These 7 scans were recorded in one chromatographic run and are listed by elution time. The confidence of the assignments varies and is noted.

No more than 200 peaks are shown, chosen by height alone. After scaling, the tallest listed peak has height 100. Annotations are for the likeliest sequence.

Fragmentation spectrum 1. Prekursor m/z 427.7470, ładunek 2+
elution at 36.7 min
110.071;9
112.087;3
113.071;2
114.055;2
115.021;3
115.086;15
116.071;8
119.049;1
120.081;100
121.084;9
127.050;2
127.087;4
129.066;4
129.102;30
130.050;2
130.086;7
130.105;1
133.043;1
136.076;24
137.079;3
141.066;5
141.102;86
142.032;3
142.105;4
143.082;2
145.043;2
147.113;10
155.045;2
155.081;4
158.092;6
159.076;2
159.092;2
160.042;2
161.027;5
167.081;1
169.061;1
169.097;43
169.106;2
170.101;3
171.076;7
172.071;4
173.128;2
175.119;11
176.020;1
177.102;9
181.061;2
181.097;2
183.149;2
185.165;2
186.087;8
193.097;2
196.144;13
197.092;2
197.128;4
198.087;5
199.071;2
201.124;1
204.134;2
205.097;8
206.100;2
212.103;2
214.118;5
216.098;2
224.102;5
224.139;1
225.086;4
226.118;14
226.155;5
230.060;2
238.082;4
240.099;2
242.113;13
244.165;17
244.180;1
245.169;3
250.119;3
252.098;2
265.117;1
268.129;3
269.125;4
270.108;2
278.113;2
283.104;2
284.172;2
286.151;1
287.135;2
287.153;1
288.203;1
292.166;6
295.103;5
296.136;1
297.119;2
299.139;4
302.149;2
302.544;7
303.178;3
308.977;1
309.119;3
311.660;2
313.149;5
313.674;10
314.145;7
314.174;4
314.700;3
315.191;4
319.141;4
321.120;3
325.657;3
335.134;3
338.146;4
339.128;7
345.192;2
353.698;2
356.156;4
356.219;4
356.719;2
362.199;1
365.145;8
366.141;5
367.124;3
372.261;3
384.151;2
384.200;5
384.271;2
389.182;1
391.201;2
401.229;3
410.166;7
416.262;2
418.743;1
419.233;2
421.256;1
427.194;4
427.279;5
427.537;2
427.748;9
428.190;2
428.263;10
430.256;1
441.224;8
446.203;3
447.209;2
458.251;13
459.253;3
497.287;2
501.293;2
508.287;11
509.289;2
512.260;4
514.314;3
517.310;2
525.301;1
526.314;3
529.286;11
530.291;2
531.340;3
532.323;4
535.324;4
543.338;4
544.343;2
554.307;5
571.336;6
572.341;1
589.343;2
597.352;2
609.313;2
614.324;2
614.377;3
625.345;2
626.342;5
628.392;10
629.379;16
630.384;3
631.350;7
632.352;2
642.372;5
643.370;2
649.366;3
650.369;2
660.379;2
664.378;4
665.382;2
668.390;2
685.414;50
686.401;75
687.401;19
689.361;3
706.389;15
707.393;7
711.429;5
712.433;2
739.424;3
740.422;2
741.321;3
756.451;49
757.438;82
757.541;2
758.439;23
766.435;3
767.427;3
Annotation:
y1+	116.07
y4+	532.32
y5+	629.38
y5++	315.19
y6+	686.40
y7+	757.44
b2+	169.10
b3+	226.12
b6+	626.34
b6++	313.67
b7+	739.42
y4-H2O+	514.31
b6-NH3+	609.31
a2+	141.10
a7+	711.43
p-H2O++	418.74
p-NH3++	419.23
p++	427.75
internal-GP-CO	127.09
internal-AG	129.07
internal-GP	155.08
internal-GPF	302.15
internal-PFR	401.23
internal-GPFR	458.25
immonium R-NH3	112.09
immonium F	120.08
immonium F iso1	121.08
a2+ iso1	142.11
b2+ iso1	170.10
b6++ iso1	314.17
internal-GPFR iso1	459.25
y5+ iso1	630.38
y6+ iso1	687.40
a7+ iso1	712.43
b7+ iso1	740.42
y7+ iso1	758.44
Sequence: PAGPFRIP
Posterior probability: 98%
Alternative assignments: nothing close
Molecular formula: C41H63N11O9; Calculated mass: 853.4810 Da; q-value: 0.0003

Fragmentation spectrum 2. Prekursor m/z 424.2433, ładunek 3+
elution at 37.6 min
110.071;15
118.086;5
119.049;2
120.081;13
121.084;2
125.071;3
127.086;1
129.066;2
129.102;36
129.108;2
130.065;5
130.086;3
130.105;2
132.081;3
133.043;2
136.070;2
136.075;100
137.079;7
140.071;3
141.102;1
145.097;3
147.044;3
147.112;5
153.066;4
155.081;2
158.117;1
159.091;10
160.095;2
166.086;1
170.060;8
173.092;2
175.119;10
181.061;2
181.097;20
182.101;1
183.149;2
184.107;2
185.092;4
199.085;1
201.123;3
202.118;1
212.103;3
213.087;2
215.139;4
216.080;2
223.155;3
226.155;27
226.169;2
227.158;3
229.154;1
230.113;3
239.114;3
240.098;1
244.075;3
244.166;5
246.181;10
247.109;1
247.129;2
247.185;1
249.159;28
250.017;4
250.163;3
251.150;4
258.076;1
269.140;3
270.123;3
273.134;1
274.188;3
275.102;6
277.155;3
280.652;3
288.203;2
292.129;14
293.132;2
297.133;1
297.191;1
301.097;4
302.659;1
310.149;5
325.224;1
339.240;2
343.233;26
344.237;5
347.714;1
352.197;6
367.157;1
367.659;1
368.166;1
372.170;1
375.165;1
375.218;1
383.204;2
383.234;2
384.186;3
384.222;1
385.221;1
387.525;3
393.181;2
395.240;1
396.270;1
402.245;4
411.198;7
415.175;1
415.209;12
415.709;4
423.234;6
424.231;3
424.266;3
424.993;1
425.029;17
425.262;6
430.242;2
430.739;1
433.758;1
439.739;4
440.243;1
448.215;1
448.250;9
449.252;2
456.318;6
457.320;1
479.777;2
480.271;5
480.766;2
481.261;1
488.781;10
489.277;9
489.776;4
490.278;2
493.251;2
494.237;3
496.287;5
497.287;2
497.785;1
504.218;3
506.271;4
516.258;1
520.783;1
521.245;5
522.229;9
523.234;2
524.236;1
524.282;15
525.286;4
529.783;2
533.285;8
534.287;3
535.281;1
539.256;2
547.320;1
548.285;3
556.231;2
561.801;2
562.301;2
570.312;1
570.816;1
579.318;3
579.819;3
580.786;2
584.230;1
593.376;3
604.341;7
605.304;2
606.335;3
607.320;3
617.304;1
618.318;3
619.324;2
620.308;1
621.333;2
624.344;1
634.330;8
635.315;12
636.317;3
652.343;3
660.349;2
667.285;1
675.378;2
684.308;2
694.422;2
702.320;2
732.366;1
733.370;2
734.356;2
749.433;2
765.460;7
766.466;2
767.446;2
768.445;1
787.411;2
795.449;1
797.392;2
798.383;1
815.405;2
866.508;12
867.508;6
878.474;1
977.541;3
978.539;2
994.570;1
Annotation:
y1+	118.09
y2+	246.18
y3+	343.23
y4+	456.32
y5+	593.38
y5++	297.19
y6+	694.42
y6++	347.71
y7+	765.46
y7++	383.23
y8+	866.51
y8++	433.76
y9+	994.57
y10++	579.32
b2+	277.16
b7+	815.41
y2-NH3+	229.15
y3-H2O+	325.22
y9-NH3+	977.54
y9-H2O++	488.78
y9-NH3++	489.28
y10-H2O++	570.31
b7-H2O+	797.39
b7-NH3+	798.38
a2+	249.16
a7+	787.41
internal-ATH	310.15
internal-LPK	339.24
internal-THL	352.20
internal-TATH	411.20
internal-ATHL	423.23
internal-THLP	449.25
immonium H	110.07
immonium Y	136.08
immonium Y iso1	137.08
y2+ iso1	247.19
a2+ iso1	250.16
y3+ iso1	344.24
y4+ iso1	457.32
y9-NH3++ iso1	489.78
y9-NH3++ iso2	490.28
y10-H2O++ iso1	570.82
y10++ iso1	579.82
y7+ iso1	766.47
y8+ iso1	867.51
y9-NH3+ iso1	978.54
Sequence: IYQTATHLPKV
Posterior probability: 99%
Alternative assignments: nothing close
Molecular formula: C59H95N15O16; Calculated mass: 1269.7081 Da; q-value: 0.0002

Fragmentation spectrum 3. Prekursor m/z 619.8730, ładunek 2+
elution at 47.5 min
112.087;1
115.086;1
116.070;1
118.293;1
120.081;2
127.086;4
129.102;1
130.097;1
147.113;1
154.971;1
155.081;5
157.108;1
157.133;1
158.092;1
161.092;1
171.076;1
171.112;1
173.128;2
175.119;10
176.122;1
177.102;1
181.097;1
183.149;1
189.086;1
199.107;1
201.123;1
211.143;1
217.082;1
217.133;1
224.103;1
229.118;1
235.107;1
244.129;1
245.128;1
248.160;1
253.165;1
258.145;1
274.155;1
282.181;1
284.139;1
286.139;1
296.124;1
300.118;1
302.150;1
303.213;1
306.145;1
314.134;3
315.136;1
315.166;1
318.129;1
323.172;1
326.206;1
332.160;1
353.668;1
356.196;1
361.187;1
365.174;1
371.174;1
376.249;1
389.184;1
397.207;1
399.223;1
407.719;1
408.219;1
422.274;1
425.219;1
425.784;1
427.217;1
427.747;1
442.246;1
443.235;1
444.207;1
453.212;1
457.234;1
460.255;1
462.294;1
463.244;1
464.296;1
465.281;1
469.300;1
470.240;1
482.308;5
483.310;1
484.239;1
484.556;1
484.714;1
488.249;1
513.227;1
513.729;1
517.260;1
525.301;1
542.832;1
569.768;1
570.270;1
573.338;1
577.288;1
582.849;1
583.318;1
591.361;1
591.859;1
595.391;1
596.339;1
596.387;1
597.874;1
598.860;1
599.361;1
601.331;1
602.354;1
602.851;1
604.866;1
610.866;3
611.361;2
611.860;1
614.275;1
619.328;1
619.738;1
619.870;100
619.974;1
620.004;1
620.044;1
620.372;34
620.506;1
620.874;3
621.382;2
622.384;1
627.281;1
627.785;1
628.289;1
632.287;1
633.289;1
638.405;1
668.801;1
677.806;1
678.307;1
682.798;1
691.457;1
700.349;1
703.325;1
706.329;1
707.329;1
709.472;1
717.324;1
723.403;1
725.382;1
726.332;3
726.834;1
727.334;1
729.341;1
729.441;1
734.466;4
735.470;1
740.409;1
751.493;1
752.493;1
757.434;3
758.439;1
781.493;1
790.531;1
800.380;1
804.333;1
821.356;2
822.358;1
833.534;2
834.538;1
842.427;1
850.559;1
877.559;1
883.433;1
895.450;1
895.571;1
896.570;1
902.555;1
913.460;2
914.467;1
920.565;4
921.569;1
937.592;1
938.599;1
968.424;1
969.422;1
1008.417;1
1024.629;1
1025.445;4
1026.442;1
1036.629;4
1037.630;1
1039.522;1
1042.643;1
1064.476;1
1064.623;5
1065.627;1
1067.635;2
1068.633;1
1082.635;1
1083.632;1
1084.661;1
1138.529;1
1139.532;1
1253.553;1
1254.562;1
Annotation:
y1+	175.12
y4+	482.31
y5+	638.41
y6+	751.49
y6++	376.25
y7+	850.56
y7++	425.78
y8+	937.59
y8++	469.30
y9+	1084.66
y9++	542.83
y10++	591.36
b2+	155.08
b3+	302.15
b4+	389.18
b5+	488.25
b6+	601.33
b7+	757.43
b8++	427.75
b10+	1064.62
y1-H2O+	157.11
y1-NH3+	158.09
y4-H2O+	464.30
y4-NH3+	465.28
y6-NH3+	734.47
y7-NH3+	833.53
y8-NH3+	920.57
y9-NH3+	1067.64
y10-NH3++	582.85
b3-H2O+	284.14
b4-H2O+	371.17
b5-H2O+	470.24
b6-H2O+	583.32
b7-NH3+	740.41
a2+	127.09
a3+	274.16
a4+	361.19
a5+	460.26
a6+	573.34
a7+	729.44
a10+	1036.63
p-H2O++	610.87
p++	619.87
internal-PL-CO	183.15
internal-PL	211.14
internal-PF-CO	217.13
internal-FS	235.11
internal-PF	245.13
internal-PFS	332.16
immonium R-NH3	112.09
immonium F	120.08
y1+ iso1	176.12
y4+ iso1	483.31
y10++ iso1	591.86
y6-NH3+ iso1	735.47
y6+ iso1	752.49
b7+ iso1	758.44
y7-NH3+ iso1	834.54
y8-NH3+ iso1	921.57
y8+ iso1	938.60
a10+ iso1	1037.63
b10+ iso1	1065.63
y9-NH3+ iso1	1068.63
Sequence: GPFSVIRPPLR
Posterior probability: 99%
Alternative assignments: nothing close
Molecular formula: C58H95N17O13; Calculated mass: 1237.7295 Da; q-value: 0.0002

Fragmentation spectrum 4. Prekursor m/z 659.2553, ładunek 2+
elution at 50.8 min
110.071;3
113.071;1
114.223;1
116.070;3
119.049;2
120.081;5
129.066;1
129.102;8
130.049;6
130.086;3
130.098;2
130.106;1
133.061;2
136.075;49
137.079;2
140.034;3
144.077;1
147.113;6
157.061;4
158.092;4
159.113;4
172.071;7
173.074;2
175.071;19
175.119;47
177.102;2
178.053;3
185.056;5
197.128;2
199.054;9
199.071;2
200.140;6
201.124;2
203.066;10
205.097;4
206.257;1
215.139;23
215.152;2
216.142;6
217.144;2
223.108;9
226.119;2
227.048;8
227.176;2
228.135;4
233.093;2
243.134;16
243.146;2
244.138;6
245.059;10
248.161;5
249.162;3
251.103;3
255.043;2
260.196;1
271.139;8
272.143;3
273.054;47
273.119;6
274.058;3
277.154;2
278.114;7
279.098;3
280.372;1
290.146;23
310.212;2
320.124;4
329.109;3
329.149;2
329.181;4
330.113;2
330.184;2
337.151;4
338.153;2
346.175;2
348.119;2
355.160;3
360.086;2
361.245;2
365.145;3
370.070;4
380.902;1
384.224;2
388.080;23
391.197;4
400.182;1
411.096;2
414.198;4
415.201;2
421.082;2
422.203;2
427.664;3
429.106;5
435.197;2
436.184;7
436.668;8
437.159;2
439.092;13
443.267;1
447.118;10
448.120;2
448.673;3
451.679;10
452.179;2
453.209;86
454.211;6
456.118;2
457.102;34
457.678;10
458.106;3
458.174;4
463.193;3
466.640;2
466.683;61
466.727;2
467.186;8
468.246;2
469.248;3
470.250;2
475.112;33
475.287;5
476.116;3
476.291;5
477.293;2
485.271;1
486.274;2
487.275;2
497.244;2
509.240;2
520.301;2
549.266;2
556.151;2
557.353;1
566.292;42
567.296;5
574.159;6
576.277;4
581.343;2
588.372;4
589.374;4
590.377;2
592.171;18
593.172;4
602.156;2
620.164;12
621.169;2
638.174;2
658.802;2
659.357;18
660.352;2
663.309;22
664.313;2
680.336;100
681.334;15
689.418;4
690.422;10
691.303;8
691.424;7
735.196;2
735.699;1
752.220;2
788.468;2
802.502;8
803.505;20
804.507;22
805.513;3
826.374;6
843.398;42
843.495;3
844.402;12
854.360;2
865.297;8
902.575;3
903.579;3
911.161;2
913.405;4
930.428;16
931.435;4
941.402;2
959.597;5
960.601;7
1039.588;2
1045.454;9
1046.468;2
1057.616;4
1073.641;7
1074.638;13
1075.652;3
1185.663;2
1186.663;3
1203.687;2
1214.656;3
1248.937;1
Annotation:
y1+	175.12
y2+	290.15
y3+	453.21
y4+	566.29
y5+	680.34
y6+	843.40
y6++	422.20
y7+	930.43
y8+	1045.45
b2+	273.05
b3+	388.08
b4+	475.11
b5+	638.17
b6+	752.22
b7+	865.30
y1-NH3+	158.09
y2-NH3+	273.12
y3-H2O+	435.20
y3-NH3+	436.18
y4-NH3+	549.27
y5-NH3+	663.31
y6-NH3+	826.37
y7-NH3+	913.41
b2-H2O+	255.04
b3-H2O+	370.07
b4-H2O+	457.10
b5-H2O+	620.16
b6-NH3+	735.20
a2+	245.06
a3+	360.09
a4+	447.12
internal-DS-CO	175.07
internal-DS-H2O	185.06
internal-NI-CO	200.14
internal-DS	203.07
internal-SY-CO	223.11
internal-NI	228.14
internal-SY-H2O	233.09
internal-SY	251.10
internal-IY	277.15
internal-YN	278.11
internal-YD	279.10
internal-SYN	365.15
internal-YNI	391.20
immonium Y	136.08
immonium Y iso1	137.08
b2+ iso1	274.06
a4+ iso1	448.12
y3+ iso1	454.21
b4-H2O+ iso1	458.11
b4+ iso1	476.12
y4+ iso1	567.30
b5-H2O+ iso1	621.17
y5-NH3+ iso1	664.31
y5+ iso1	681.33
y6+ iso1	844.40
y7+ iso1	931.44
Sequence: C(pyrocam)EDSYNIYDR
Posterior probability: 75%
Alternative assignments: nothing close

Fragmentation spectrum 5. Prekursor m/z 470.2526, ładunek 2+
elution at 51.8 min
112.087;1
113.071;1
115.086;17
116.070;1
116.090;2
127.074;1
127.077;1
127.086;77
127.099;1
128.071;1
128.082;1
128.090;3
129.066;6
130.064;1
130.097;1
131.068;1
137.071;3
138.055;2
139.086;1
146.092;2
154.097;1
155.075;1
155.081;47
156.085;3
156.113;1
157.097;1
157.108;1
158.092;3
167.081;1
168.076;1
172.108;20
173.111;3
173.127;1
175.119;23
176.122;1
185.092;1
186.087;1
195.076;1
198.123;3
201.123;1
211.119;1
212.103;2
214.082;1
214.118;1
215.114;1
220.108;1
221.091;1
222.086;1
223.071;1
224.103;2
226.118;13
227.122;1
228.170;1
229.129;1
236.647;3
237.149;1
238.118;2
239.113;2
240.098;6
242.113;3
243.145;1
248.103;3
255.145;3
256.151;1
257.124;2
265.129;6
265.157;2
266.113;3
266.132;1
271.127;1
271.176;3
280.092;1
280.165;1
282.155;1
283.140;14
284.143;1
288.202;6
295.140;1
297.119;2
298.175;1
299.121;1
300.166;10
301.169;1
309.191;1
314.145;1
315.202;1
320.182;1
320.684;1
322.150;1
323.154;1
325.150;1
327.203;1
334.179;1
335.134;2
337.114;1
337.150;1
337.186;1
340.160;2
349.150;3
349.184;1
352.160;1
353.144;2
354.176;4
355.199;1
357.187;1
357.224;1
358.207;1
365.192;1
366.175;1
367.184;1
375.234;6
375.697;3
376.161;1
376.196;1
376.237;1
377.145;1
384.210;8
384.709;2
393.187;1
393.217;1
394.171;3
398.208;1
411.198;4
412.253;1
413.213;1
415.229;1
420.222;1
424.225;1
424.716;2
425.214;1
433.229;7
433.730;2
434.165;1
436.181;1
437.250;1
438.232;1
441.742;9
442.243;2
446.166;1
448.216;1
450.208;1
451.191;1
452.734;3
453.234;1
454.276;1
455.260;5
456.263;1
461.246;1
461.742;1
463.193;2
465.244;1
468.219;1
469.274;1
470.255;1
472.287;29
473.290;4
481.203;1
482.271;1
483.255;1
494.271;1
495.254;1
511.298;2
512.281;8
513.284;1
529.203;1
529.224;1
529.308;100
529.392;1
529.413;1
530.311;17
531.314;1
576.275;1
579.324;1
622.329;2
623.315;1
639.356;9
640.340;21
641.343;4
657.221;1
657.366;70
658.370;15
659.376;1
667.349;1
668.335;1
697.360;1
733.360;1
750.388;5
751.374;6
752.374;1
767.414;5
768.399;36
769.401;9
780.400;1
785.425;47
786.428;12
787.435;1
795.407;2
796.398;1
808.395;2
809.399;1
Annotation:
y1+	175.12
y2+	288.20
y3+	375.23
y4+	472.29
y4++	236.65
y5+	529.31
y5++	265.16
y6+	657.37
y7+	785.43
y7++	393.22
y8++	441.74
b2+	155.08
b3+	283.14
b4+	411.20
b5+	468.22
y1-H2O+	157.11
y1-NH3+	158.09
y2-NH3+	271.18
y3-H2O+	357.22
y3-NH3+	358.21
y4-H2O+	454.28
y4-NH3+	455.26
y5-H2O+	511.30
y5-NH3+	512.28
y6-H2O+	639.36
y6-NH3+	640.34
y6-H2O++	320.18
y7-H2O+	767.41
y7-NH3+	768.40
y7-H2O++	384.21
y8-NH3++	433.23
b2-H2O+	137.07
b3-H2O+	265.13
b3-NH3+	266.11
b4-H2O+	393.19
b4-NH3+	394.17
b5-H2O+	450.21
b5-NH3+	451.19
a2+	127.09
a3+	255.15
p-H2O++	461.25
p-NH3++	461.74
p++	470.26
internal-PS-CO	157.10
internal-PS-H2O	167.08
internal-SL-CO	173.13
internal-PS	185.09
internal-QG	186.09
internal-PQ-CO	198.12
internal-SL	201.12
internal-GPS-H2O	224.10
internal-PQ	226.12
internal-QQ-CO	229.13
internal-GPS	242.11
internal-QQ	257.12
internal-PSL-H2O	280.17
internal-PSL	298.18
internal-QQG	314.15
internal-PQQ	354.18
internal-GPSL	355.20
immonium R-NH3	112.09
b2+ iso1	156.09
y1+ iso1	176.12
internal-PQ iso1	227.12
y4++ iso1	237.15
a3+ iso1	256.15
b3-H2O+ iso1	266.13
b3+ iso1	284.14
y6-H2O++ iso1	320.68
y7-H2O++ iso1	384.71
y8-NH3++ iso1	433.73
y8++ iso1	442.24
y4-NH3+ iso1	456.26
y4+ iso1	473.29
y5-NH3+ iso1	513.28
y5+ iso1	530.31
y5+ iso2	531.31
y6-NH3+ iso1	641.34
y6+ iso1	658.37
y6+ iso2	659.38
y7-NH3+ iso1	769.40
y7+ iso1	786.43
y7+ iso2	787.44
Sequence: GPQQGPSLR
Posterior probability: 99%
Alternative assignments: nothing close
Molecular formula: C39H66N14O13; Calculated mass: 938.4934 Da; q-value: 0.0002

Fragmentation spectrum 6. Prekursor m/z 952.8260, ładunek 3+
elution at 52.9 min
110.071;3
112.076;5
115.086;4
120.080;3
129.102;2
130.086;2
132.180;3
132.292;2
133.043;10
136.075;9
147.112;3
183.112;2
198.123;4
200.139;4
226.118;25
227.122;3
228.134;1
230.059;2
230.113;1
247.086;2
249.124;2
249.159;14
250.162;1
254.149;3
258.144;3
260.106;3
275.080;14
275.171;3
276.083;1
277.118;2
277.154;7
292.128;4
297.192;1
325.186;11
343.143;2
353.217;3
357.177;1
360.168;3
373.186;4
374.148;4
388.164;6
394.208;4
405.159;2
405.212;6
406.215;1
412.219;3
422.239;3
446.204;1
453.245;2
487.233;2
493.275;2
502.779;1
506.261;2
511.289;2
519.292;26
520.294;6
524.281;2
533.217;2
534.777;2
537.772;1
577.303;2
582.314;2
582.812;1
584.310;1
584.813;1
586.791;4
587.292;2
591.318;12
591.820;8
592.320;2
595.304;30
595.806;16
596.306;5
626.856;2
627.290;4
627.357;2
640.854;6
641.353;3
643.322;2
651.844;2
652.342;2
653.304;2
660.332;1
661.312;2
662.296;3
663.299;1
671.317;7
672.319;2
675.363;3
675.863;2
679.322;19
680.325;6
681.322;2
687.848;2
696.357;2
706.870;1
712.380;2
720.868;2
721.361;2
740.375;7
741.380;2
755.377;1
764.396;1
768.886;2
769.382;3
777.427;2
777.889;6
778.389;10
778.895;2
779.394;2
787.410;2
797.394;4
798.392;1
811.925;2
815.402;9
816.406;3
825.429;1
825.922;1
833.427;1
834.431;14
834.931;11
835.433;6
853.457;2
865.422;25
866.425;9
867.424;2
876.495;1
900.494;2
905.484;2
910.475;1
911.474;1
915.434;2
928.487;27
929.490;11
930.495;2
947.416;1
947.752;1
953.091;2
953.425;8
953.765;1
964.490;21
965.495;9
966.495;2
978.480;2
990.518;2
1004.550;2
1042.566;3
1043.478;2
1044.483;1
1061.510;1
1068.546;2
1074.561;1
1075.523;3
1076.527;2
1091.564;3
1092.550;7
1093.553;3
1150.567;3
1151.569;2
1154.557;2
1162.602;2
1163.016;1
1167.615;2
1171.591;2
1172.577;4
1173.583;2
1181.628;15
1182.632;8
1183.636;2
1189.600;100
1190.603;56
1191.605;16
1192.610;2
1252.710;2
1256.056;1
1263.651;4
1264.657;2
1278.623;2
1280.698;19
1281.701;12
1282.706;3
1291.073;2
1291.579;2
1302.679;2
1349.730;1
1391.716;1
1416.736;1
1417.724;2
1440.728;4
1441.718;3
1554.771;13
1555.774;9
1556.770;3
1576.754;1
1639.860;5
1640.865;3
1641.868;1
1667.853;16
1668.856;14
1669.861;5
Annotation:
y1+	147.11
y2+	275.17
y3+	422.24
y4+	519.29
y5+	679.32
y6+	778.39
y7+	865.42
y8+	964.49
y9+	1092.55
y10+	1189.60
y10++	595.30
y11+	1302.68
y11++	651.84
y12+	1416.74
y13+	1576.75
b2+	277.15
b3+	405.21
b4+	506.26
b5+	577.30
b7+	815.40
b8+	928.49
b10+	1181.63
b10++	591.32
b11+	1280.70
b11++	640.85
b12+	1440.73
b12++	720.87
b13+	1554.77
b13++	777.89
b14+	1667.85
b14++	834.43
y1-H2O+	129.10
y1-NH3+	130.09
y2-NH3+	258.14
y5-NH3+	662.30
y9-NH3+	1075.52
y9-H2O++	537.77
y10-H2O+	1171.59
y10-NH3+	1172.58
y10-NH3++	586.79
b6-H2O+	660.33
b6-NH3+	661.31
b7-H2O+	797.39
b8-H2O+	910.48
b10-H2O++	582.31
b13-H2O++	768.89
b13-NH3++	769.38
b14-H2O++	825.43
a2+	249.16
a7+	787.41
a8+	900.49
a11+	1252.71
a14+	1639.86
internal-PQ-CO	198.12
internal-NI-CO	200.14
internal-PQ	226.12
internal-NI	228.13
internal-QT	230.11
internal-C(cam)N-CO	247.09
internal-VC(cam)	260.11
internal-C(cam)N	275.08
internal-YQ	292.13
internal-NIP	325.19
internal-PFQ	373.19
internal-VC(cam)N	374.15
internal-C(cam)NI	388.16
internal-C(cam)PF	405.16
internal-PQVS	412.22
internal-VSVC(cam)	446.20
internal-NIPQ	453.25
internal-VC(cam)NI	487.23
internal-PQVSV	511.29
internal-C(cam)PFQ	533.22
internal-PQVSVC(cam)	671.32
immonium H	110.07
immonium F	120.08
immonium C(cam)	133.04
immonium Y	136.08
internal-PQ iso1	227.12
a2+ iso1	250.16
internal-C(cam)N iso1	276.08
b3+ iso1	406.22
y4+ iso1	520.29
b10-H2O++ iso1	582.81
y10-NH3++ iso1	587.29
b10++ iso1	591.82
b10++ iso2	592.32
y10++ iso1	595.81
y10++ iso2	596.31
b11++ iso1	641.35
y11++ iso1	652.34
y5-NH3+ iso1	663.30
internal-PQVSVC(cam) iso1	672.32
y5+ iso1	680.33
y5+ iso2	681.32
y6+ iso1	779.39
b7-H2O+ iso1	798.39
b7+ iso1	816.41
b14++ iso1	834.93
b14++ iso2	835.43
y7+ iso1	866.43
y7+ iso2	867.42
b8-H2O+ iso1	911.47
b8+ iso1	929.49
b8+ iso2	930.50
y8+ iso1	965.50
y8+ iso2	966.50
y9-NH3+ iso1	1076.53
y9+ iso1	1093.55
y10-NH3+ iso1	1173.58
b10+ iso1	1182.63
b10+ iso2	1183.64
y10+ iso1	1190.60
y10+ iso2	1191.61
y10+ iso3	1192.61
b11+ iso1	1281.70
b11+ iso2	1282.71
b13+ iso1	1555.77
b13+ iso2	1556.77
a14+ iso1	1640.87
a14+ iso2	1641.87
b14+ iso1	1668.86
b14+ iso2	1669.86
Sequence: IYQTATHLPRVC(cam)NIPQVSVC(cam)PFQK
Posterior probability: 75%
Alternative assignments: nothing close

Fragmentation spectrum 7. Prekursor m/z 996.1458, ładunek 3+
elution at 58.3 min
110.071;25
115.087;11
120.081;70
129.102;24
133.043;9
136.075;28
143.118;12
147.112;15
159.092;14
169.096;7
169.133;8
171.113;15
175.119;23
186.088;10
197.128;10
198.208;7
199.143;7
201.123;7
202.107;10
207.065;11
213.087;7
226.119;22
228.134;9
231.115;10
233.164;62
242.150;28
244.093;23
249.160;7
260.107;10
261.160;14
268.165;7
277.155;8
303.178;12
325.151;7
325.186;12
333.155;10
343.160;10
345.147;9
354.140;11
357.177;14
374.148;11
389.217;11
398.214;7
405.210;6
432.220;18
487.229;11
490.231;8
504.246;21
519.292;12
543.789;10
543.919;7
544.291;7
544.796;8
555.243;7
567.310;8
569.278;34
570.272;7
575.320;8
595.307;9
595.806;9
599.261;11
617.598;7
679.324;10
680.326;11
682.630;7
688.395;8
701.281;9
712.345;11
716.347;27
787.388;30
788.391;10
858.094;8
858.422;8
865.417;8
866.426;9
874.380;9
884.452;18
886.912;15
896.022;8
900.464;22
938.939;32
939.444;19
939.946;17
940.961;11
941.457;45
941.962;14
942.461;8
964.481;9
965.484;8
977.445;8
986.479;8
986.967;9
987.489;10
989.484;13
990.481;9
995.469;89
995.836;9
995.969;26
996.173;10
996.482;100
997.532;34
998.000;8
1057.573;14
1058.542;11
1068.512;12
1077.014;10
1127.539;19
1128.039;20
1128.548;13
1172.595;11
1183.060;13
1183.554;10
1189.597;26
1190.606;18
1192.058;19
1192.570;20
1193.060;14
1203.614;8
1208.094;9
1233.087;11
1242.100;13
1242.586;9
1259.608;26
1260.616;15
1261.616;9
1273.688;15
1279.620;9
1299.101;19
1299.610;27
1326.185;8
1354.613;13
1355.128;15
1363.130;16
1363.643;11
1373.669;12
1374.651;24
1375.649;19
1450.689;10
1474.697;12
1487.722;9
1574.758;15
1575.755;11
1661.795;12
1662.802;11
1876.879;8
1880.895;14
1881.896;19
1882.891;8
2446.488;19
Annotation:
y1+	175.12
y3+	432.22
y4+	569.28
y5+	716.35
y6+	787.39
y7+	900.46
y9+	1058.54
y10+	1172.60
y11+	1259.61
y12+	1374.65
y13+	1487.72
y14+	1574.76
y15+	1661.80
y17+	1876.88
y17++	938.94
y19++	1077.01
y20++	1127.54
y21++	1192.06
y23++	1299.10
y24++	1363.13
b2+	261.16
b3+	389.22
b4+	504.25
y11-NH3+	1242.59
y16-NH3++	886.91
y18-H2O++	986.48
y18-NH3++	986.97
y19-NH3++	1068.51
y21-H2O++	1183.06
y22-NH3++	1233.09
y24-NH3++	1354.61
a2+	233.16
internal-LS	201.12
internal-IQ	242.15
internal-QD	244.09
internal-YL-CO	249.16
internal-YL	277.16
internal-QDV	343.16
internal-IQD	357.18
immonium H	110.07
immonium F	120.08
immonium Y	136.08
y6+ iso1	788.39
y17++ iso1	939.44
y17++ iso2	939.95
y20++ iso1	1128.04
y20++ iso2	1128.55
y21-H2O++ iso1	1183.55
y11+ iso1	1260.62
y11+ iso2	1261.62
y23++ iso1	1299.61
y24++ iso1	1363.64
y12+ iso1	1375.65
y14+ iso1	1575.76
y15+ iso1	1662.80
Sequence: FIQDVETYLSQSSLDSNSALAFHQER via the M+1 peak
Posterior probability: 99%
Alternative assignments: nothing close
Molecular formula: C130H197N35O46; Calculated mass: 2984.4152 Da; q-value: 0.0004

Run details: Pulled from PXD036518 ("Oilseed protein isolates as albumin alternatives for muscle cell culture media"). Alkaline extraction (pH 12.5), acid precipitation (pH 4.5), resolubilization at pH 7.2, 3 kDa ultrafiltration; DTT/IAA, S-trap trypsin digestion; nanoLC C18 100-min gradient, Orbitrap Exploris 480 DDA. The sample: organism: Brassica napus; material: rapeseed protein isolate; extract: alkaline extraction, acid precipitation, soluble at pH 7.2, ultrafiltration 3 kDa. Proteins were subjected to digestion with trypsin. Instrument used: Orbitrap Exploris 480. Fragmentation used: HCD.